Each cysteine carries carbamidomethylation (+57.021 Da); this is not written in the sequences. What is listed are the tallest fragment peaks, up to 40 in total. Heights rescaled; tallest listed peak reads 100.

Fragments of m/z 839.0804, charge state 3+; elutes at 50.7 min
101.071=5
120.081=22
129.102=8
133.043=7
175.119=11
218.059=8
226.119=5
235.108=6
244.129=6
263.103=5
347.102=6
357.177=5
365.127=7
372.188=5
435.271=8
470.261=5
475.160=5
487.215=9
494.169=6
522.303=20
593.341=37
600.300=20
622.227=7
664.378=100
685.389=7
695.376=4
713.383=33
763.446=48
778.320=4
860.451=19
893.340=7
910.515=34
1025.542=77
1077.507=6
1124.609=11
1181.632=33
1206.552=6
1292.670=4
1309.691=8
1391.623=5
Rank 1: DKQDLIFGCEQGVDFVAASFIR
Reliability: 99%
Molecular formula: C112H171N29O35S
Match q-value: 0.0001
Measured neutral mass: 2514.219 Da
Residues the ladder does not order: D1-K2, G8-C9, F20-I21
Identified fragments:
101.071=5 <imm(Q)>
120.081=22 <imm(F)>
129.102=8 <unknown>
133.043=7 <imm(C(cam))>
175.119=11 <y1+>
218.059=8 <int. GC>
226.119=5 <b2-H2O+>
235.108=6 <b4-H2O++>
244.129=6 <b2+>
263.103=5 <int. DF>
347.102=6 <int. GCE>
357.177=5 <int. QDL>
365.127=7 <int. FGC>
372.188=5 <b3+>
435.271=8 <y3+>
470.261=5 <int. QDLI>
475.160=5 <int. GCEQ>
487.215=9 <b4+>
494.169=6 <int. FGCE>
522.303=20 <y4+>
593.341=37 <y5+>
600.300=20 <b5+>
622.227=7 <unknown>
664.378=100 <y6+>
685.389=7 <a6+>
695.376=4 <b6-H2O+>
713.383=33 <b6+>
763.446=48 <y7+>
778.320=4 <unknown>
860.451=19 <b7+>
893.340=7 <unknown>
910.515=34 <y8+>
1025.542=77 <y9+>
1077.507=6 <b9+>
1124.609=11 <y10+>
1181.632=33 <y11+>
1206.552=6 <b10+>
1292.670=4 <y12-NH3+>
1309.691=8 <y12+>
1391.623=5 <b12+>

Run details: The enzyme used for digestion was trypsin. Recorded with HCD fragmentation (instrument: Orbitrap Exploris 480).